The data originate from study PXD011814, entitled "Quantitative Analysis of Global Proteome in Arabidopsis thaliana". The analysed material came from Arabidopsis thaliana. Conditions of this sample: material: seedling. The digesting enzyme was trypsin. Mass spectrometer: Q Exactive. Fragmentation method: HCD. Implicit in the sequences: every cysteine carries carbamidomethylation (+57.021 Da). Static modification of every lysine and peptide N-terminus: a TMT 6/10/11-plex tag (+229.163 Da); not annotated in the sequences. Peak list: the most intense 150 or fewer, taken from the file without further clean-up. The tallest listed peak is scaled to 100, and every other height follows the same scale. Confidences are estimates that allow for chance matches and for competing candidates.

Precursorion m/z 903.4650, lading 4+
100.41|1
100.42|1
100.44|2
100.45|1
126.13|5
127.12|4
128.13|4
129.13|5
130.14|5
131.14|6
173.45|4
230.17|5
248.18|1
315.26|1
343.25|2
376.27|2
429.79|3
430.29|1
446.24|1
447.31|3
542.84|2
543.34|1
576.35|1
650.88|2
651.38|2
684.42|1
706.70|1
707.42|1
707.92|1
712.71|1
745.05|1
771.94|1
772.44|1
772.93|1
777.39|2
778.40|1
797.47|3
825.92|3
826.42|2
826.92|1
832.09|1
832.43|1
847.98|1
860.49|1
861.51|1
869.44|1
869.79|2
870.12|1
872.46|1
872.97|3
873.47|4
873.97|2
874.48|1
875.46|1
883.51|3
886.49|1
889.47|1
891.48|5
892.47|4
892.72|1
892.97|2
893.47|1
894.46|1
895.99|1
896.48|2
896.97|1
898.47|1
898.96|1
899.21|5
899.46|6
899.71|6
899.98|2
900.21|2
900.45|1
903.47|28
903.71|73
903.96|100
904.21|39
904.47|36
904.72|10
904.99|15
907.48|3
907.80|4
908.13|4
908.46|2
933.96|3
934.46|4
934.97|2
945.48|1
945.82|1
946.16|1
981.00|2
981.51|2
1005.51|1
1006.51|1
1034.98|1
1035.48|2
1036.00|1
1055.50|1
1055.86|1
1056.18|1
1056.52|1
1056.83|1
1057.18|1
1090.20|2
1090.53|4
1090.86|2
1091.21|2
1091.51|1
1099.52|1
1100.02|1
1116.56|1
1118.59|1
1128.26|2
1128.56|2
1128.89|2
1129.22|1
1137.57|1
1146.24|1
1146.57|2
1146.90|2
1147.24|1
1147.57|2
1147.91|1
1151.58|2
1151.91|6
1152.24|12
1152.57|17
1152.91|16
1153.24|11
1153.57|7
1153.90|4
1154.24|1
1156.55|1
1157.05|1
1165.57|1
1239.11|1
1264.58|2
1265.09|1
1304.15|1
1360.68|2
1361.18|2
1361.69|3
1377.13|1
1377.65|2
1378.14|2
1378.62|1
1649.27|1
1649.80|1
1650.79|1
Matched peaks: 376.27 = y1 +K | 447.31 = y2 +A | 576.35 = y3 +E | 891.48 = y5 +PW[Dioxidation] | 446.24 = y5^2 | 1005.51 = y6 +N | 1118.59 = y7 +L | 825.92 = y11^2 | 933.96 = y13^2 +TD | 1034.98 = y15^2 +SD | 1099.52 = y16^2 +E | 1377.13 = y21^2 | 1090.20 = y24^3 +TGK | 343.25 = b1 +I | 429.79 = b4^2 +TGK | 542.84 = b6^2 +PE | 650.88 = b8^2 +SE | 707.42 = b9^2 +I | 771.94 = b10^2 +E | 872.97 = b12^2 +SD | 981.00 = b14^2 +TD | 1116.56 = b16^2 +RD | 869.44 = b19^3 +NFL | 1360.68 = b20^2 +N | 907.48 = b20^3 | 1055.50 = b23^3 +PW[Dioxidation]E | 777.39 = y4-17 | 315.26 = a1 | 898.96 = p-18^4 | 899.21 = p-17^4 | 230.17 = whole tag | 126.13 = reporter | 127.12 = reporter | 128.13 = reporter | 129.13 = reporter | 130.14 = reporter | 131.14 = reporter | 543.34 = b6^2 M+1 | 651.38 = b8^2 M+1 | 707.92 = b9^2 M+1 | 772.44 = b10^2 M+1 | 772.93 = b10^2 M+2 | 778.40 = y4-17 M+1 | 826.42 = y11^2 M+1 | 826.92 = y11^2 M+2 | 869.79 = b19^3 M+1 | 870.12 = b19^3 M+2 | 873.47 = b12^2 M+1 | 873.97 = b12^2 M+2 | 874.48 = b12^2 M+3 | 899.46 = p-17^4 M+1 | 899.71 = p-17^4 M+2 | 934.46 = y13^2 M+1 | 934.97 = y13^2 M+2 | 981.51 = b14^2 M+1 | 1006.51 = y6 M+1 | 1035.48 = y15^2 M+1 | 1090.53 = y24^3 M+1 | 1090.86 = y24^3 M+2 | 1100.02 = y16^2 M+1 | 1361.18 = b20^2 M+1 | 1361.69 = b20^2 M+2
Candidate peptides:
1) ITGKPESEIESDTDRDNFLNPW[Dioxidation]EAK: 0.90
PTMs: dioxidation on W22 | Formula: C149[13C]12H251N36[15N]3O54 | Backbone bonds with an ion: 15 of 24 | Order not shown by the fragments: T2-K4, P5-E6, S7-E8, S11-D12, T13-D14, R15-D16, N17-F18, P21-W22